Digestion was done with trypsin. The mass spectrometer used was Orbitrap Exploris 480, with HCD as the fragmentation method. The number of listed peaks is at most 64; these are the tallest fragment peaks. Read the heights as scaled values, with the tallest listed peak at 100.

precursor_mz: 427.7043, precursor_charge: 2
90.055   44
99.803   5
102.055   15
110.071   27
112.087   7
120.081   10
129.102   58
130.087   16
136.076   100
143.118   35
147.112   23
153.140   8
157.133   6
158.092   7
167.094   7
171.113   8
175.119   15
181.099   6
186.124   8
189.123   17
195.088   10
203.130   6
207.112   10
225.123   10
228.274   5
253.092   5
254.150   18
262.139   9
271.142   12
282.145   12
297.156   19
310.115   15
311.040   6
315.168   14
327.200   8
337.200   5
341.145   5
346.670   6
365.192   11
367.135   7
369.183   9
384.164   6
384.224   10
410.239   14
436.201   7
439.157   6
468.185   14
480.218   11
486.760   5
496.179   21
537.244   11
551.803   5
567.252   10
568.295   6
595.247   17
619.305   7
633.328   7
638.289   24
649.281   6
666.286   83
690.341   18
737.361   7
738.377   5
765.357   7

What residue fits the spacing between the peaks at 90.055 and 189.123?
Spacing 99.068 -> valine (V), residue mass 99.068.

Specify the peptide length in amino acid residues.
9 amino acid residues.

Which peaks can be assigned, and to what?
y1 (90.055); y2 (189.123); b2 (171.113); b4 (365.192); b5 (480.218); b6 (537.244); b7 (666.286); b8 (765.357); a2 (143.118); a4 (337.200); a7 (638.289); a8 (737.361); int GHD (310.115); int GHDG (367.135); int HDGE (439.157); E immonium (102.055); H immonium (110.071)

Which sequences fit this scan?
#1 AVGHDGEVA (99%)

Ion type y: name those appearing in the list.
y1 and y2.

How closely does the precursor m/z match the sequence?
The calculated m/z equals 427.7038; accordingly, the error equals +1.2 ppm.